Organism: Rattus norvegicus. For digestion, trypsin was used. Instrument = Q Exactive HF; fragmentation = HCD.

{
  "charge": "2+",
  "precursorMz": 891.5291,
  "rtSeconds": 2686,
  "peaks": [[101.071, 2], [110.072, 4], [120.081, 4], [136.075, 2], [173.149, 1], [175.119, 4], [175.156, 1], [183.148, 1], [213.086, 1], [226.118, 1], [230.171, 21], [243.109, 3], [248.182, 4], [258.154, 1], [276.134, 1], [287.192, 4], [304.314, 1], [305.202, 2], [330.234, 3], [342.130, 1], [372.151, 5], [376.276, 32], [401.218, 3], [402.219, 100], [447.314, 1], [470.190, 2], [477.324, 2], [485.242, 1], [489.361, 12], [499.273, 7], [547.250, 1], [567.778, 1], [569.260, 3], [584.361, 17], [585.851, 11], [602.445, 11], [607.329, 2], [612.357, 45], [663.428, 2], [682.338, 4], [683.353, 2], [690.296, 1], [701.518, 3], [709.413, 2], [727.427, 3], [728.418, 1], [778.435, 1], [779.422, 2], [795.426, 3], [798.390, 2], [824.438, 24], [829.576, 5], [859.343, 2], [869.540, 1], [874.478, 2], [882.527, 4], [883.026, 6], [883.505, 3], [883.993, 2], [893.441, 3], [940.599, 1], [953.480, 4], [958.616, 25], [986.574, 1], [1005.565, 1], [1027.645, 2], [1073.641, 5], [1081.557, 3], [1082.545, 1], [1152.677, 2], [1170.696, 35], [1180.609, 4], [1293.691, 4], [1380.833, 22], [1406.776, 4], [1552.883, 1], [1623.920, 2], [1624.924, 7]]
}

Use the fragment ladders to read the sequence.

The precursor is at m/z 891.5291, its charge is 2+, and its neutral mass is 1781.044 Da.

y ladder, starting at 19.018 for water plus a proton, read from the C-terminus:
y1 376.276: +357.258 = K(+229.16)
y2 489.361: +113.085 = L/I
y3 602.445: +113.084 = L/I
y4 701.518: +99.073 = V
y5 829.576: +128.058 = Q
y6 958.616: +129.040 = E
y7 1073.641: +115.025 = perhaps D
y8 1170.696: +97.055 = P
y10 1380.833: +210.137 = a gap that could be L/I + P
Going from the last y ion to the whole peptide (MH+): 401.22 = a gap that could be D + G, after taking off the terminal +229.16

b ladder from the N-terminus, baseline proton = 1.007:
b1 287.192: +286.185 = G with the terminal +229.16
b2 402.219: +115.027 = D
b3 499.273: +97.054 = P
b4 612.357: +113.084 = L/I
b5 709.413: +97.056 = P
b6 824.438: +115.025 = perhaps D
b7 953.480: +129.042 = E
b9 1180.609: +227.129 = a gap that could be A + R, or L/I + N, or Q + V
b10 1293.691: +113.082 = L/I
b11 1406.776: +113.085 = L/I
(MH+ - H2O) less the final b ion: 357.26 = K(+229.16)

So far the sequence reads [TMT6plex]-GDPLP(115.025 Da)EQVLLK[TMT6plex], with masses in place of the unread parts. Each L may be isoleucine.

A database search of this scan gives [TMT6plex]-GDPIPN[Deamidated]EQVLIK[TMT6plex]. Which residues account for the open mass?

115.025 Da is N[Deamidated], whose residues add up to 115.027.
The whole peptide comes to 1781.034 Da, against 1781.044 measured.

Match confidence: 99%
Ion assignments:
b2 402.219
b4 612.357
y8 1170.696
y1 376.276
y6 958.616
b6 824.438
y10 1380.833
tag ion 230.171
a4 584.361
y2 489.361
y8(2+) 585.851
y3 602.445
b3 499.273
p-H2O(2+) 13C 883.026
y7 1073.641
y5 829.576
b10 1293.691
int(PN[Deamidated]EQVL) 682.338
b11 1406.776
p-H2O(2+) 882.527
b9 1180.609
b7 953.480
b1 287.192
y4 701.518
int(PN[Deamidated]EQV) 569.260
int(PN[Deamidated]EQ) 470.190
y8-H2O 1152.677
Q immonium 101.071
b5 709.413
y6-H2O 940.599
int(PN[Deamidated]E) 342.130
int(DP) 213.086